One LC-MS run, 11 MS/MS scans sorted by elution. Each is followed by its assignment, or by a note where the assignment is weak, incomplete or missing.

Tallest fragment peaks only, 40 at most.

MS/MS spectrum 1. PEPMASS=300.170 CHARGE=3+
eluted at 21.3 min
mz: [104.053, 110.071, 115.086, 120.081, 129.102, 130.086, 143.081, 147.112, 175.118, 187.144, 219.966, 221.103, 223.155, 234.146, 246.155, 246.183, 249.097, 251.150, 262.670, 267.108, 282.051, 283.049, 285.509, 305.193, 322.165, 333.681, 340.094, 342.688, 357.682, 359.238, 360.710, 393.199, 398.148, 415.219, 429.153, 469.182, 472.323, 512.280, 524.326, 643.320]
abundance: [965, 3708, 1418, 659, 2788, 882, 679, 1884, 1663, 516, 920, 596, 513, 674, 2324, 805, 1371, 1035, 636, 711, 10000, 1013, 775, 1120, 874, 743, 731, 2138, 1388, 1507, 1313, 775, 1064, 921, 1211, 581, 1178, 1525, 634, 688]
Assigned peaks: {"y(1)": 175.118, "y(2)": 246.155, "y(6)": 643.320, "y(6)^2": 322.165, "y(7)^2": 357.682, "y(8)^2": 393.199}
Interpretation: LAAGGPWAR (fair, 75%); else TIHAELSK (speculative, 10%); else other (speculative, 15%)
Another sequence also explains some of the peaks.
Observed mass: 897.488 Da

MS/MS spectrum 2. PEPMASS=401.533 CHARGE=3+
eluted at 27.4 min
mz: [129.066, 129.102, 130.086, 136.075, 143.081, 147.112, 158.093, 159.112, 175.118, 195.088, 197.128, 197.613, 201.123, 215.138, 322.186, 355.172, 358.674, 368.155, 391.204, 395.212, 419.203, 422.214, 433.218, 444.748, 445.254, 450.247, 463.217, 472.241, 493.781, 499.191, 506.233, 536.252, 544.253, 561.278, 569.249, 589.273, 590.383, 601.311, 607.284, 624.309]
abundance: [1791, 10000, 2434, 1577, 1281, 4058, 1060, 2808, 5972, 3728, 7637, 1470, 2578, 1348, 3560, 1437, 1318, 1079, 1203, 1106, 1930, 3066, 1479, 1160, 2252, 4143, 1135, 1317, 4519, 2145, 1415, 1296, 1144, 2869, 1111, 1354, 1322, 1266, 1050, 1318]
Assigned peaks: {"y(1)": 175.118, "y(2)": 322.186, "y(3)": 450.247, "y(1)-17": 158.093, "y(3)-17": 433.218, "y(4)-17": 561.278, "b(4)-18": 419.203, "b(5)-18": 506.233, "b(6)-18": 607.284, "a(2)": 215.138}
Interpretation: ELGHSTQQFR (good, 90%)
Observed mass: 1201.577 Da

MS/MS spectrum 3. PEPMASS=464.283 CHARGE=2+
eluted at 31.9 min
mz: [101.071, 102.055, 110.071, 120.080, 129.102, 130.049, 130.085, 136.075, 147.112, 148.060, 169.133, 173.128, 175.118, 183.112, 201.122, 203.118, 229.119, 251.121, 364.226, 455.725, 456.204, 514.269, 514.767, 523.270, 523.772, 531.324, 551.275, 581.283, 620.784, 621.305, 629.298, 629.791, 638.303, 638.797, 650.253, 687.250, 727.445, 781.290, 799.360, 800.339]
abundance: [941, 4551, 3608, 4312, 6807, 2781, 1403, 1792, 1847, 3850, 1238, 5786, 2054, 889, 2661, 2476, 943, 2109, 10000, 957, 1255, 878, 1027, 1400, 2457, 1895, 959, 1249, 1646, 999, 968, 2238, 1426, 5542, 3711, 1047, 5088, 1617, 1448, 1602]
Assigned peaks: {"y(1)": 175.118, "y(4)": 531.324, "y(6)": 727.445, "y(6)^2": 364.226, "b(2)": 201.122, "b(2)-18": 183.112, "a(2)": 173.128}
Interpretation: TVPVKIDR (good, 90%)
Observed mass: 926.551 Da

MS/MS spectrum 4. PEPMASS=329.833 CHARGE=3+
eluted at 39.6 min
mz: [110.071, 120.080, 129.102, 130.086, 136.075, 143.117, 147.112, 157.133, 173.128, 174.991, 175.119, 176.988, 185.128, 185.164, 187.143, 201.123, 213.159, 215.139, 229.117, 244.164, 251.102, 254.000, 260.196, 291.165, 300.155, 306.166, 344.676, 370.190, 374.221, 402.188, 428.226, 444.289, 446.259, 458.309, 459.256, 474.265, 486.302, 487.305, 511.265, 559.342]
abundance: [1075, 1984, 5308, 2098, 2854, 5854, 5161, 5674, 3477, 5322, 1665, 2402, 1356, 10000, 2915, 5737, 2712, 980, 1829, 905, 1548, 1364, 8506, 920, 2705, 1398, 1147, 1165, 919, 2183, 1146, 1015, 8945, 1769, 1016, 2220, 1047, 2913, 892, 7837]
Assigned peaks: {"y(1)": 147.112, "y(3)": 291.165, "y(4)": 428.226, "y(6)^2": 344.676, "y(7)^2": 402.188, "b(2)": 185.128, "b(3)": 300.155, "y(1)-18": 129.102, "y(1)-17": 130.086, "y(5)-64": 511.265, "y(7)-64^2": 370.190, "a(2)": 157.133, "immonium H": 110.071}
Interpretation: ALDLM[Oxidation]HSGK (firm, 99%)
Species: Cricetulus griseus | Observed mass: 986.477 Da

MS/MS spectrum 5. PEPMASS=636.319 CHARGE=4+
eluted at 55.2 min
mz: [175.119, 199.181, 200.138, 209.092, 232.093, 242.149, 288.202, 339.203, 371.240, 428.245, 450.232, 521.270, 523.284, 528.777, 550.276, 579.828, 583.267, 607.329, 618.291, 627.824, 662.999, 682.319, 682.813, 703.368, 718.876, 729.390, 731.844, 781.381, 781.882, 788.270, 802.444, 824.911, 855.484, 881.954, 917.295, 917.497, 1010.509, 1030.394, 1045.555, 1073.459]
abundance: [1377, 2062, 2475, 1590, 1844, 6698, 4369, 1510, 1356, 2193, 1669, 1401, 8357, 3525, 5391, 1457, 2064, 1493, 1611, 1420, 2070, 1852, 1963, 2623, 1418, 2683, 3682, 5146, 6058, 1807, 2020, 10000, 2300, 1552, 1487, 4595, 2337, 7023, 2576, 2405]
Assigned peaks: {"y(1)": 175.119, "y(3)": 371.240, "y(7)": 855.484, "y(7)^2": 428.245, "y(13)^2": 718.876, "y(15)^2": 824.911, "y(15)^3": 550.276, "b(7)": 781.381, "b(2)-18": 209.092, "b(4)-18": 450.232, "b(5)-18": 521.270, "internal-PLQ": 339.203}
Interpretation: EPLQAQNIPDSHGNVSPQMKPVR (good, 90%)
Species: Cricetulus griseus | Observed mass: 2541.247 Da

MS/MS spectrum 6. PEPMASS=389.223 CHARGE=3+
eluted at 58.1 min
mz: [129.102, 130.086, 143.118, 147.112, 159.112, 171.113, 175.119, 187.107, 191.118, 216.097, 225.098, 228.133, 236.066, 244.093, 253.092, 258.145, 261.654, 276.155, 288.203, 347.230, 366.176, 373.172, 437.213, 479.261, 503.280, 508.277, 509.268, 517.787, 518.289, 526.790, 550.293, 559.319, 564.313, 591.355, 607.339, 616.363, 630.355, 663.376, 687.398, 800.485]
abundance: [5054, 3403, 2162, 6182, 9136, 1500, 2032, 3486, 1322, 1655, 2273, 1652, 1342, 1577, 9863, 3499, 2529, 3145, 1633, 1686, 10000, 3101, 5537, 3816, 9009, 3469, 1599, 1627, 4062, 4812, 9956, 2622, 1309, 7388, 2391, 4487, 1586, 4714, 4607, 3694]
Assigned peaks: {"y(1)": 147.112, "y(2)": 276.155, "y(4)": 503.280, "y(5)": 616.363, "y(6)": 687.398, "y(7)": 800.485, "y(9)^2": 526.790, "b(3)": 366.176, "b(4)": 479.261, "b(5)": 550.293, "b(6)": 663.376, "y(1)-18": 129.102, "y(1)-17": 130.086, "y(2)-18": 258.145, "y(3)-17": 373.172, "y(9)-18^2": 517.787, "internal-NE-28": 216.097, "internal-DH-28": 225.098, "internal-LN": 228.133, "internal-NE": 244.093, "internal-DH": 253.092, "internal-DHLA": 437.213}
Interpretation: IDHLALLNEK (firm, 99%)
Observed mass: 1164.647 Da

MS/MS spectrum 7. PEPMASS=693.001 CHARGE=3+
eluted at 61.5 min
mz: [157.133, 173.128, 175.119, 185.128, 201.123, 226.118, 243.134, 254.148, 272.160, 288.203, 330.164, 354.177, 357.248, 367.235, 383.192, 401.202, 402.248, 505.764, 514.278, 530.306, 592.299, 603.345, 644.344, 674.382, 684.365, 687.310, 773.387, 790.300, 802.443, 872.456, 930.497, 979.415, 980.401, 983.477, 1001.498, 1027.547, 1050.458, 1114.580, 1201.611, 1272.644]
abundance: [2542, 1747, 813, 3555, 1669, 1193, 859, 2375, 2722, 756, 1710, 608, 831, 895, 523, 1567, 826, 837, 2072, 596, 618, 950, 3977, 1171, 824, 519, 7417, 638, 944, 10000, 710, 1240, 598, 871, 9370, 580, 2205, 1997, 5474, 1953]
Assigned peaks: {"y(6)": 603.345, "y(7)": 674.382, "y(8)": 802.443, "y(9)": 930.497, "y(10)": 1027.547, "y(10)^2": 514.278, "b(6)": 687.310, "b(8)": 979.415, "b(9)": 1050.458, "y(10)-17^2": 505.764}
Interpretation: LFSSHDYEAPQQATLGANK (good, 90%)
Species: Cricetulus griseus | Observed mass: 2075.981 Da
Looks chimeric with: IASLEVENQNLR (2+, m/z 693.37): y(1) 175.119, b(2) 185.128, b(3) 272.160, y(2) 288.203, y(3) 402.248, y(4) 530.306, y(5) 644.344, y(6) 773.387, y(7) 872.456, y(8) 1001.498, y(9) 1114.580, y(10) 1201.611, y(11) 1272.644

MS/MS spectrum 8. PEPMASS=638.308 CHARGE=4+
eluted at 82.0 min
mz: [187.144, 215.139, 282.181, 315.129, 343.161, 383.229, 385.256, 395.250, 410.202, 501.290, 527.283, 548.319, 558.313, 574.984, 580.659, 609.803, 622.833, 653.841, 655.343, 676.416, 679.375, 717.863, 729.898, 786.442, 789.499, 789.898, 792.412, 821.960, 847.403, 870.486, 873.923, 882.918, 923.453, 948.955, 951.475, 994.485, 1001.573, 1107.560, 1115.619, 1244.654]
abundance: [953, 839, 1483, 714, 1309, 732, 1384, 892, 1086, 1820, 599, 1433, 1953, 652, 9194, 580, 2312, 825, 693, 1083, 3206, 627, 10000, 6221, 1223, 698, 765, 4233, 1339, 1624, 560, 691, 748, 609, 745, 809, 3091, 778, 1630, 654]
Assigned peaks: {"y(7)": 792.412, "y(8)": 923.453, "y(9)": 994.485, "y(10)": 1107.560, "y(12)^2": 653.841, "y(13)^2": 717.863, "y(15)^2": 789.898, "y(16)^2": 847.403, "y(17)^2": 882.918, "b(3)": 315.129, "b(5)": 527.283, "b(6)": 655.343, "y(11)-17^2": 609.803, "y(17)-18^2": 873.923, "b(4)-18": 410.202}
Interpretation: ENALVQMADGSQAQLAMSHLNGHK (firm, 99%)
Observed mass: 2549.203 Da
Looks chimeric with: SSPAITLENPDIKYPLR (3+, m/z 638.68): b(4) 343.161, y(3) 385.256, y(4) 548.319, y(5) 676.416, y(6) 789.499, y(8) 1001.573, y(9) 1115.619, y(10) 1244.654

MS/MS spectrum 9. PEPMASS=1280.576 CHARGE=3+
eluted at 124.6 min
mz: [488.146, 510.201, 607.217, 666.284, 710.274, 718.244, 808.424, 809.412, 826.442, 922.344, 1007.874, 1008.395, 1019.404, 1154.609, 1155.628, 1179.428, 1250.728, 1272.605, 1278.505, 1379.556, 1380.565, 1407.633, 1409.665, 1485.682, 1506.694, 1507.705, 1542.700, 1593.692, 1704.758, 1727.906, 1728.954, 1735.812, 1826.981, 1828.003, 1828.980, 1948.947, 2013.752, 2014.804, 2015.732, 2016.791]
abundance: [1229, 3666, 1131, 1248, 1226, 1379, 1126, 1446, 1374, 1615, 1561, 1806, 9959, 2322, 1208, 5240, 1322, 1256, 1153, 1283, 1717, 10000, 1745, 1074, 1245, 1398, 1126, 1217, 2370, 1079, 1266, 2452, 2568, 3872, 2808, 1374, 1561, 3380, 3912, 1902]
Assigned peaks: {"y(5)": 710.274, "y(7)": 922.344, "y(8)": 1019.404, "y(8)^2": 510.201, "y(9)": 1179.428, "y(10)": 1278.505, "y(11)": 1379.556, "y(16)": 2013.752, "b(12)": 1250.728, "b(16)": 1727.906, "b(17)": 1826.981, "b(23)-18^2": 1272.605, "y(11)+i": 1380.565}
Interpretation: VKAPLSLLDAEIFQSDVPC[Carbamidomethyl]DDFTVC[Carbamidomethyl]PPDNTC[Carbamidomethyl]C[Carbamidomethyl]R (good, 90%)
Species: Cricetulus griseus | Observed mass: 3838.706 Da
Looks chimeric with: NVNTALNVTQVPSSIEDIFNDDR (2+, m/z 1281.12): y(5) 666.284, b(8) 826.442, b(11) 1154.609, y(12) 1407.633, y(13) 1506.694, y(15) 1735.812

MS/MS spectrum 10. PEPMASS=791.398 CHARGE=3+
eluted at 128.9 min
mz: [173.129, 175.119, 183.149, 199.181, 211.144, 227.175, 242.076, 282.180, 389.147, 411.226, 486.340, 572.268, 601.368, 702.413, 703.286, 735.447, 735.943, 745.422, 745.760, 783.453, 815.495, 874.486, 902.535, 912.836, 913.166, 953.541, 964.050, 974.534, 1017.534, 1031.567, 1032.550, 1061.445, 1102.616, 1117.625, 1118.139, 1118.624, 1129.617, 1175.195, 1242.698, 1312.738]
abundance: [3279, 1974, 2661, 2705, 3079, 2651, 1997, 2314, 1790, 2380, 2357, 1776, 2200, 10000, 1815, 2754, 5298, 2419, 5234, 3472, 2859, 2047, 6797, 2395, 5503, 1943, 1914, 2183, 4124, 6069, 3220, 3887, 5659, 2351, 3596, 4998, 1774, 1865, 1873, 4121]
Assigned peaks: {"y(1)": 175.119, "y(4)": 486.340, "y(5)": 601.368, "y(6)": 702.413, "y(7)": 815.495, "y(8)": 902.535, "y(9)": 1031.567, "y(10)": 1102.616, "y(12)": 1312.738, "b(5)": 572.268, "a(2)": 173.129, "internal-PLA": 282.180, "internal-PLAE": 411.226}
Interpretation: SINQESC[Carbamidomethyl]IQPLAESITDVLVR (good, 90%)
Observed mass: 2371.172 Da

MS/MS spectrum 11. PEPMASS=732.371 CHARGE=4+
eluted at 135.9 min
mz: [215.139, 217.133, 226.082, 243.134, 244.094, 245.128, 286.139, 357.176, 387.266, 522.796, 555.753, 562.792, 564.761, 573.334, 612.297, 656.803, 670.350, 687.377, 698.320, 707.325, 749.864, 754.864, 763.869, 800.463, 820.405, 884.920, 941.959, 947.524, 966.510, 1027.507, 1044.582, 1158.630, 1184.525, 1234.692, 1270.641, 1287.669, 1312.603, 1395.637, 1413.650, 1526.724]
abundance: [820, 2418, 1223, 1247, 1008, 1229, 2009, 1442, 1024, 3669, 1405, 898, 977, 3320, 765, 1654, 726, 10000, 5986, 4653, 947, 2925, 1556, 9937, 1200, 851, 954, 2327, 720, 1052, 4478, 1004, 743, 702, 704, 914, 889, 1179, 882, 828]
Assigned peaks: {"y(3)": 387.266, "y(5)": 573.334, "y(6)": 687.377, "y(7)": 800.463, "y(8)": 947.524, "y(9)": 1044.582, "y(9)^2": 522.796, "y(10)": 1158.630, "y(11)": 1287.669, "b(3)": 286.139, "b(11)": 1184.525, "b(12)": 1312.603, "b(12)^2": 656.803, "b(13)": 1413.650, "b(13)^2": 707.325, "b(14)": 1526.724, "b(14)^2": 763.869, "b(15)^2": 820.405, "b(16)^2": 884.920, "b(17)^2": 941.959, "y(6)-17": 670.350, "y(11)-17": 1270.641, "b(13)-18": 1395.637, "b(13)-18^2": 698.320, "b(14)-18^2": 754.864, "internal-TI": 215.139, "internal-PF-28": 217.133, "internal-EN-18": 226.082, "internal-IE": 243.134, "internal-EN": 244.094, "internal-PF": 245.128, "internal-IEN": 357.176}
Interpretation: LGDPAEYAHMVQTIIENPFLNGEVIR (firm, 99%)
Observed mass: 2925.455 Da

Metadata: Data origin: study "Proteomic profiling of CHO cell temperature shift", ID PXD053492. Organism: Cricetulus griseus. Cells were lysed in RIPA buffer with sonication, then digested with trypsin by semi-automated SP3. Peptides were separated by nano C18 reversed-phase LC with a 150 min gradient and analysed by Orbitrap DDA (top 20 HCD) in positive mode. The sample: strain: CHO-K1 (monoclonal antibody producing); material: cells; medium: SFM-II; treatment: temperature shift to 31 °C. The proteins had been digested by trypsin. Mass spectrometer Orbitrap Eclipse, fragmentation HCD.